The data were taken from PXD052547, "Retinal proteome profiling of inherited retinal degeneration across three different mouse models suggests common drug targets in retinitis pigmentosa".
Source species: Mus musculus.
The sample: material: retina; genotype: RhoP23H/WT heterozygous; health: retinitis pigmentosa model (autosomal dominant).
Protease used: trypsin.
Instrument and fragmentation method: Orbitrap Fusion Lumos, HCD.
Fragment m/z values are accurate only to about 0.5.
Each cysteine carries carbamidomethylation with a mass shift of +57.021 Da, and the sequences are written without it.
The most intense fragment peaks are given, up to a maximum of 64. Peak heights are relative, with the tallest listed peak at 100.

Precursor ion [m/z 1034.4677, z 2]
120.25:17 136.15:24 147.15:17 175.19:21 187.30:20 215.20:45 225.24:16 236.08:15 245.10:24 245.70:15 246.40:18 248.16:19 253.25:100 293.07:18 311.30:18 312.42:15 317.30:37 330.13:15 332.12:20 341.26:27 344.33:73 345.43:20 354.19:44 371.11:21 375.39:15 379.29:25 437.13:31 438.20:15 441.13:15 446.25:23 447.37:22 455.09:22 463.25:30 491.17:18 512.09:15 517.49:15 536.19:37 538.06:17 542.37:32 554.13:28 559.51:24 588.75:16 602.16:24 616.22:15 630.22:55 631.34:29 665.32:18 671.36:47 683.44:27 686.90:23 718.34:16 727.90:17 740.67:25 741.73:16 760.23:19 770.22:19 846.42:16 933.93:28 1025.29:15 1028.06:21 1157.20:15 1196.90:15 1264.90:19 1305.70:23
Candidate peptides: {"DHTTVEDLGGCLVEYMTK": "confident"}
Modified residues: only the fixed ones | Monoisotopic mass: 2066.9289 Da | Error: -3.9 ppm | Share of listed intensity explained: 24% | Backbone bonds with an ion: 8 of 17 | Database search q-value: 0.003 | Protein match: Phakinin (Bfsp2, Q6NVD9) | Residues: 105-122 | Organism: Mus musculus | Measured neutral mass: 2066.921 Da
Annotation: 136.15 = immonium Y, 147.15 = y1, 225.24 = a2, 248.16 = y2, 253.25 = b2, 354.19 = b3, 379.29 = y3, 542.37 = y4, 665.32 = b6-18, 671.36 = y5, 683.44 = b6